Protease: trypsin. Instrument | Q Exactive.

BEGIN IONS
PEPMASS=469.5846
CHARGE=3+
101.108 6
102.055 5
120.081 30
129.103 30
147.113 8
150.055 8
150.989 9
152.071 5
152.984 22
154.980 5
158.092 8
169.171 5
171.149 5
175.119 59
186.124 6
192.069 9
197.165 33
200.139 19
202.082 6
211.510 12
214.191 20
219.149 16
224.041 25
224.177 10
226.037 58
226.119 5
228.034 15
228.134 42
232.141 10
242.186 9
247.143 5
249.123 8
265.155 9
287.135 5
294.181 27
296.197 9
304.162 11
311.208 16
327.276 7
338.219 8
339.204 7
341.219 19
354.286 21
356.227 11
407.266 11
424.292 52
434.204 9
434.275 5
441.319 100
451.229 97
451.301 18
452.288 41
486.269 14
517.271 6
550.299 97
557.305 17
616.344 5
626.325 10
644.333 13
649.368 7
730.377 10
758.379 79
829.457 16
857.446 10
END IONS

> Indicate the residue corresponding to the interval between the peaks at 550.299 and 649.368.
The spacing of 99.069 matches valine (V), whose residue mass is 99.068.

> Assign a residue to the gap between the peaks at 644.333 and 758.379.
That is a gap of 114.046, so it matches asparagine (N) (residue mass 114.043).

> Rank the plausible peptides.
LRSEASNVVFER
Estimated confidence: very strong

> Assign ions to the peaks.
| m/z | ion |
|---|---|
| 175.119 | y1+ |
| 304.162 | y2+ |
| 451.229 | y3+ |
| 226.119 | y3++ |
| 550.299 | y4+ |
| 649.368 | y5+ |
| 486.269 | b4+ |
| 557.305 | b5+ |
| 644.333 | b6+ |
| 758.379 | b7+ |
| 857.446 | b8+ |
| 158.092 | y1-NH3+ |
| 287.135 | y2-NH3+ |
| 434.204 | y3-NH3+ |
| 626.325 | b6-H2O+ |
| 616.344 | a6+ |
| 829.457 | a8+ |
| 102.055 | immonium E |
| 120.081 | immonium F |

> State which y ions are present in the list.
y1, y2, y3, y4 and y5.

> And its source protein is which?
Uncharacterized protein YpgR (ypgR, P54169), residues 142 to 153.